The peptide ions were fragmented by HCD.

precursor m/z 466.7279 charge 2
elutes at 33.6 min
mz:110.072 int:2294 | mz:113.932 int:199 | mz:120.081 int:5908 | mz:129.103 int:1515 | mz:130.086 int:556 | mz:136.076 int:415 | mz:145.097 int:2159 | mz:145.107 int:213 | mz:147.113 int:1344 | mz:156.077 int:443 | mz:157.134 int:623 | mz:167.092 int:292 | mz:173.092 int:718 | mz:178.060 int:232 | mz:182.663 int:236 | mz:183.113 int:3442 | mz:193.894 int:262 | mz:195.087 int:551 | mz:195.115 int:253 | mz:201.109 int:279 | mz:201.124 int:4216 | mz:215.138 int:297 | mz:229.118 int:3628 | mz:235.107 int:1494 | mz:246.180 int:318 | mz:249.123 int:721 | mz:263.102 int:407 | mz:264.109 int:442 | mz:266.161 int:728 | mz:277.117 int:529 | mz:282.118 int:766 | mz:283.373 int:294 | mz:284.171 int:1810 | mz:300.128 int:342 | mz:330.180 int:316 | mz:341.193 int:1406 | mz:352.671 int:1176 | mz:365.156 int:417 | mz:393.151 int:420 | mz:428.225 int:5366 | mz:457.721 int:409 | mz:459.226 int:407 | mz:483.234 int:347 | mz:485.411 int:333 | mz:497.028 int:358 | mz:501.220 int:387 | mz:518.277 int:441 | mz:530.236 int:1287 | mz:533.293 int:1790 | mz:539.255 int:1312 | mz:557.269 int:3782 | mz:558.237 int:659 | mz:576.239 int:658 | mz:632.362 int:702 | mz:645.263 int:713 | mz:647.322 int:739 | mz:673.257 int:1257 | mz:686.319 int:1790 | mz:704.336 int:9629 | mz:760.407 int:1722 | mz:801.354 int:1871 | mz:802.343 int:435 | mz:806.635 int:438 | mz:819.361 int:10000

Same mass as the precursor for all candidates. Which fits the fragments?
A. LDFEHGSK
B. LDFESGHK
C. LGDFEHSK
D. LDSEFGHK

B, namely LDFESGHK. The b and y ions that match come to 7 for A, 9 for B, 3 for C and 7 for D.

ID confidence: 99%
Ions assigned:
Imm-H 110.072
Imm-F 120.081
y1-H2O 129.103
y1-NH3 130.086
y1 147.113
int. GH-CO 167.092
int. GH 195.087
a2 201.124
b2 229.118
int. DF-CO 235.107
int. FE-CO 249.123
int. DF 263.102
int. SGH-H2O 264.109
y2-H2O 266.161
int. FE 277.117
int. SGH 282.118
y2 284.171
y3 341.193
y6^2+ 352.671
y4 428.225
prec-H2O^2+ 457.721
y5-H2O 539.255
y5 557.269
y6-H2O 686.319
y6 704.336
y7-H2O 801.354
y7-NH3 802.343
y7 819.361